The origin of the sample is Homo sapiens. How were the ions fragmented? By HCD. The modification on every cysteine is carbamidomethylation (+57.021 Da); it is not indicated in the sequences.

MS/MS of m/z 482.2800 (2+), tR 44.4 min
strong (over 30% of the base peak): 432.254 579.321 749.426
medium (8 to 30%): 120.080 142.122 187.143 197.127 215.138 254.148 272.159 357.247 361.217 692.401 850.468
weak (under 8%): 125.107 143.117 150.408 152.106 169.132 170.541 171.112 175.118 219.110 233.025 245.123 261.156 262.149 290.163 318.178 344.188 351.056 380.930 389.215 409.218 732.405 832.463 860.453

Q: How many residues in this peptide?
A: It contains 9 residues.

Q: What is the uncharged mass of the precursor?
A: Take the m/z, subtract 1.00728, multiply what remains by 2, and you get 962.545 Da.

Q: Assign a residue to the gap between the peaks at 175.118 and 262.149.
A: The two peaks differ by 87.031; this matches serine (S), residue mass 87.032.

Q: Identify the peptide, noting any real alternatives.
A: {"LTGLFAVSR": "99%"}

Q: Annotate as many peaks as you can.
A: y7 749.426, y5 579.321, y4 432.254, y8 850.468, a2 187.143, b2 215.138, b3-18 254.148, y6 692.401, b3 272.159, b2-18 197.127, y3 361.217, immonium F 120.080, y1 175.118, int. GLF 318.178, y2-17 245.123, y8-18 832.463, y7-17 732.405, y2 262.149, int. GLFA 389.215, int. GL-28 143.117, y5^2 290.163, int. FA 219.110, int. LF 261.156, y3-17 344.188, int. GL 171.112

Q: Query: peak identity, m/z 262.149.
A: m/z 262.149 is assigned as y2, that is, the last 2 residues (SR), charge 1+.